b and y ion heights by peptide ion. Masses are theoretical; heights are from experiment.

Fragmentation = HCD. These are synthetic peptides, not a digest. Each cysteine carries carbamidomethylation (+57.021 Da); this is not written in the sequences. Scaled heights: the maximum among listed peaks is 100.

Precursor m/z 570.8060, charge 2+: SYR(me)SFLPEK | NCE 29
147.113[37%] y1
276.155[5%] y2
373.208[54%] y3
384.706[1%] b6^2
433.232[10%] b7^2
486.292[2%] y4
497.753[1%] b8^2
655.320[8%] b5
720.393[1%] y6
768.404[100%] b6
994.499[55%] b8

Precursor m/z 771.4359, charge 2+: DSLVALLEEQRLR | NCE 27
175.119[18%] y1
203.066[1%] b2
288.203[5%] y2
316.150[13%] b3
415.219[9%] b4
486.256[10%] b5
564.330[3%] y9^2
572.363[18%] y4
599.340[9%] b6
613.864[6%] y10^2
627.838[1%] b11^2
670.406[4%] y11^2
684.380[7%] b12^2
701.405[9%] y5
712.424[5%] b7
713.922[100%] y12^2
830.448[6%] y6
841.467[5%] b8
943.532[7%] y7
1056.616[2%] y8
1127.653[2%] y9
1254.669[2%] b11
1367.753[9%] b12

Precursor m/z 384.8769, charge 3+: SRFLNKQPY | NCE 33
182.081[41%] y1
244.140[100%] b2
279.134[57%] y2
373.719[13%] b6^2
391.209[96%] b3
437.748[28%] b7^2
486.275[8%] b8^2
504.293[35%] b4
535.287[10%] y4
618.336[36%] b5
746.431[39%] b6

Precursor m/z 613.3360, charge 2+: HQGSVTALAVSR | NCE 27
175.119[4%] y1
262.151[4%] y2
266.125[67%] b2
323.146[3%] b3
361.219[3%] y3
410.178[4%] b4
432.257[7%] y4
509.247[6%] b5
544.807[18%] y11^2
610.294[2%] b6
616.378[7%] y6
681.331[2%] b7
717.425[17%] y7
794.416[2%] b8
816.494[7%] y8
865.453[3%] b9
903.526[9%] y9
960.547[100%] y10
964.521[2%] b10
1088.606[32%] y11

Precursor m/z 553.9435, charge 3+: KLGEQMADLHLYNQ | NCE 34
147.076[57%] y1
242.186[7%] b2
261.119[7%] y2
278.658[6%] b5^2
299.208[2%] b3
344.178[2%] b6^2
428.250[10%] b4
437.210[13%] b8^2
556.309[50%] b5
562.282[100%] b10^2
618.824[46%] b11^2
674.326[2%] y5
687.349[27%] b6
700.356[16%] b12^2
757.377[18%] b13^2
758.387[21%] b7
787.410[2%] y6
873.413[22%] b8
902.437[2%] y7
986.498[45%] b9
1123.556[7%] b10

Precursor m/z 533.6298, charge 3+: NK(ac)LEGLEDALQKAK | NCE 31
147.113[21%] y1
218.150[19%] y2
285.156[83%] b2
329.716[13%] y6^2
346.245[19%] y3
387.229[10%] y7^2
398.240[20%] b3
451.751[6%] y8^2
474.303[27%] y4
508.293[7%] y9^2
527.282[6%] b4
536.803[47%] y10^2
584.304[18%] b5
587.388[26%] y5
601.325[50%] y11^2
657.867[100%] y12^2
697.388[14%] b6
742.920[16%] y13^2
773.452[40%] y7
902.494[29%] y8
941.457[4%] b8
1012.495[3%] b9
1015.578[3%] y9
1072.600[22%] y10
1201.642[4%] y11

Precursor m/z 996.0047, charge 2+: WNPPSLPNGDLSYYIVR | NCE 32
175.119[3%] y1
301.130[4%] b2
648.833[6%] y11^2
695.351[2%] b6
705.375[2%] y12^2
797.417[6%] y14^2
800.430[1%] y6
845.944[100%] y15^2
913.514[6%] y7
1028.541[1%] y8
1085.563[2%] y9
1199.605[2%] y10
1296.658[35%] y11
1409.742[4%] y12
1496.774[4%] y13
1593.827[8%] y14
1690.880[5%] y15

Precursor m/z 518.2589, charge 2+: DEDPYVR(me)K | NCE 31
147.113[2%] y1
245.077[43%] b2
290.184[2%] y4^2
317.230[5%] y2
338.711[83%] y5^2
360.104[17%] b3
396.224[22%] y6^2
416.298[9%] y3
457.157[1%] b4
460.745[5%] y7^2
579.361[17%] y4
676.414[100%] y5
791.441[22%] y6

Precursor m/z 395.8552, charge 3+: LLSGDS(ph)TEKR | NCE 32
175.119[100%] y1
227.175[18%] b2
303.214[51%] y2
480.195[22%] y8^2
533.304[28%] y4
700.303[6%] y5